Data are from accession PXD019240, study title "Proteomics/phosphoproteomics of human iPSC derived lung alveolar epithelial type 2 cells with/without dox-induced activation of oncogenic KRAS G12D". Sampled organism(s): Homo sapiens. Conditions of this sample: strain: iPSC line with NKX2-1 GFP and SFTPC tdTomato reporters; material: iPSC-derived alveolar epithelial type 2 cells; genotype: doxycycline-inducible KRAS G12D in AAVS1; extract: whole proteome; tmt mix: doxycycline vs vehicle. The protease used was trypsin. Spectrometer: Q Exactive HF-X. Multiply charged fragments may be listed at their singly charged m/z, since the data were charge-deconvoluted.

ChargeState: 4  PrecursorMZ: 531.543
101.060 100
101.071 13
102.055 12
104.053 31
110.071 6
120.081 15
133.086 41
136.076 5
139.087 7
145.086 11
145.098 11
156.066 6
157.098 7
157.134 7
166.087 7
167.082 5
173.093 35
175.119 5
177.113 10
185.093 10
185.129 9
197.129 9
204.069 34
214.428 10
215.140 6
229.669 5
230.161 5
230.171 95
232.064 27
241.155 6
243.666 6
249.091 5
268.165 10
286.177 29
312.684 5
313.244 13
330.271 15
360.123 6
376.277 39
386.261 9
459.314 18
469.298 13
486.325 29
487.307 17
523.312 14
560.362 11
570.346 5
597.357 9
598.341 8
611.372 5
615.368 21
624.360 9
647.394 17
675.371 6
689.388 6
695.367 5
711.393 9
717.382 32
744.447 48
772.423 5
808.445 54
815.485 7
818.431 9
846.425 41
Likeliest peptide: (tmt)-MQK(succ)EITALAPSTM(ox)K(tmt) (0.90)
Modified residues: a TMT 6/10/11-plex tag on the N-terminus, succinylation on K3, oxidation on M13 and a TMT 6/10/11-plex tag on K14
Matched intensity: 47%
Bond coverage: 7 of 13
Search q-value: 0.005
Ions assigned: 101.071 (immonium Q), 102.055 (immonium E), 104.053 (immonium M), 230.171 (whole tag), 268.165 (int ITA-H2O), 286.177 (int ITA), 312.684 (y3++), 376.277 (y1), 459.314 (y2-CH4SO), 523.312 (y2), 560.362 (y3-CH4SO), 624.360 (y3), 647.394 (y4-CH4SO), 689.388 (a3), 711.393 (y4), 717.382 (b3), 744.447 (y5-CH4SO), 808.445 (y5), 815.485 (y6-CH4SO), 818.431 (a4), 846.425 (b4)